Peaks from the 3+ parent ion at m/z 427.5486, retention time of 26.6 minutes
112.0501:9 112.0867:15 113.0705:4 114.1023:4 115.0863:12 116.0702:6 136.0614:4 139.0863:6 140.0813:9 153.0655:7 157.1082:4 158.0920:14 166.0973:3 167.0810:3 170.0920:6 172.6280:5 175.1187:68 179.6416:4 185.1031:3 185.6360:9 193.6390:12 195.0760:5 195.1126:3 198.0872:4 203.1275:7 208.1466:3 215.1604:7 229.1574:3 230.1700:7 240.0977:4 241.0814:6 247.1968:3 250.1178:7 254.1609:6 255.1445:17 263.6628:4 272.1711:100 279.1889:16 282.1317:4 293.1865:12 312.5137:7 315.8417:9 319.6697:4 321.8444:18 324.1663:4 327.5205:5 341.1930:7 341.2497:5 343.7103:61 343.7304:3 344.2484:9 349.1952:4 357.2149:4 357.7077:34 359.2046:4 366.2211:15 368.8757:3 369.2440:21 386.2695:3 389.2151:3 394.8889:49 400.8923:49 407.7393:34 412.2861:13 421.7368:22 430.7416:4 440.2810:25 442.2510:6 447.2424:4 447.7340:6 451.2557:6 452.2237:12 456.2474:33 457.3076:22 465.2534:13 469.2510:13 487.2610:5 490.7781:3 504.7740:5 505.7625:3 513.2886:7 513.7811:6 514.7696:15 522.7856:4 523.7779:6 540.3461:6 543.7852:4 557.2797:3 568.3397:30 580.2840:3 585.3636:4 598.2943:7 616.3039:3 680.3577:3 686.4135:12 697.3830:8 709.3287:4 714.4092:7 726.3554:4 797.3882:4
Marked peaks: 175.1187 y1 +R, 272.1711 y2 +P, 386.2695 b1 +(tmt)-R, 193.6390 b1²⁺, 457.3076 b2 +A, 229.1574 b2²⁺, 585.3636 b3 +Q, 293.1865 b3²⁺, 714.4092 b4 +E, 357.7077 b4²⁺, 421.7368 b5²⁺ +Q, 157.1082 y1-H2O, 158.0920 y1-NH3, 254.1609 y2-H2O, 255.1445 y2-NH3, 341.1930 y3-H3PO4, 469.2510 y4-H3PO4, 598.2943 y5-H3PO4, 726.3554 y6-H3PO4, 797.3882 y7-H3PO4, 440.2810 b2-NH3, 568.3397 b3-NH3, 697.3830 b4-NH3, 349.1952 b4-NH3²⁺, 456.2474 b6-H3PO4²⁺, 504.7740 b7-H3PO4²⁺, 686.4135 a4, 394.8889 precursor-H3PO4³⁺, 112.0867 imm. R-NH3, 230.1700 intact tag
Suggested sequence: (tmt)-RAQEQS(ph)PR (prob. 99%)
Mods: a TMT 6/10/11-plex tag on the N-terminus and phosphorylation on S6 | Formula: C46[13C]4H87N17[15N]O19P | Calculated monoisotopic mass: 1279.6237 Da | Error: +0.2 ppm | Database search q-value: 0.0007 | Protein match: Cytokine-like nuclear factor N-PAC (GLYR1, Q49A26) | Protein's organism: Homo sapiens | Residues whose order the peaks leave open: none

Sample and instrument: Source species: Homo sapiens. Digestion enzyme: trypsin. The data come from Q Exactive.